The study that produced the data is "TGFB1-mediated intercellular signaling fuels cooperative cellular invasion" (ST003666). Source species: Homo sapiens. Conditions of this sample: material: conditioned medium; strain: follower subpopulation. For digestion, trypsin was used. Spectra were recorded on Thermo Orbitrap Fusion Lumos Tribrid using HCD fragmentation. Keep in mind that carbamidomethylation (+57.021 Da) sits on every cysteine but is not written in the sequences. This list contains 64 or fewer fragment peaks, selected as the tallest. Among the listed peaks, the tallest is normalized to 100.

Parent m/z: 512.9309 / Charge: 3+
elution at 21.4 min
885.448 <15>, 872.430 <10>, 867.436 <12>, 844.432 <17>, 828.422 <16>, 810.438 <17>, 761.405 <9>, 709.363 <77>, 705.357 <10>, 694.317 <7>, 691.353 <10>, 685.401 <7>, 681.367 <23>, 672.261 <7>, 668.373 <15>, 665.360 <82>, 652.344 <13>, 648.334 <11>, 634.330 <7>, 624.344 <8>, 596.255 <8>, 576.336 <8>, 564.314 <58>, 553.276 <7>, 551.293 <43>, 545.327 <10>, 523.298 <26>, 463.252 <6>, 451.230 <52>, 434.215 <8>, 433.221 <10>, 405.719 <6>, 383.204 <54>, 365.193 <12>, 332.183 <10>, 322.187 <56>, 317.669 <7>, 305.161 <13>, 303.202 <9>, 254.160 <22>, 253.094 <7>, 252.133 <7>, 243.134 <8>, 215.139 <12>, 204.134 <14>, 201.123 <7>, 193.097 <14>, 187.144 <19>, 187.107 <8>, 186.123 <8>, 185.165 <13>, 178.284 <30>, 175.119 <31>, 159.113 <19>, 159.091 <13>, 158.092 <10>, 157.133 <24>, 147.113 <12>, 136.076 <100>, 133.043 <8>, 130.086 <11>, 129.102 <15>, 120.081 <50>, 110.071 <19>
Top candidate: RPEPATGYTLEFR, probability 99%
Molecular formula: C69H105N19O21
Share of listed intensity explained: 70%
Bond coverage: 10 of 12
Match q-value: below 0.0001
From protein: Fascin (FSCN1, Q16658)
Protein's organism: Homo sapiens
Peptide ends: one end was not made by the enzyme
Marked peaks:
136.076	imm. Y
665.360	y5
709.363	b7
564.314	y4
322.187	y2
383.204	b3
451.230	y3
120.081	imm. F
551.293	b5
175.119	y1
523.298	a5
681.367	a7
254.160	b2
187.144	int(TL-CO)
844.432	a8
828.422	y6
885.448	y7
652.344	b6
305.161	y2-NH3
215.139	int(TL)
365.193	b3-H2O
867.436	y7-H2O
648.334	y5-NH3
691.353	b7-H2O
433.221	y3-H2O
872.430	b8
158.092	y1-NH3
243.134	int(LE)
624.344	a6
317.669	b6-H2O++
634.330	b6-H2O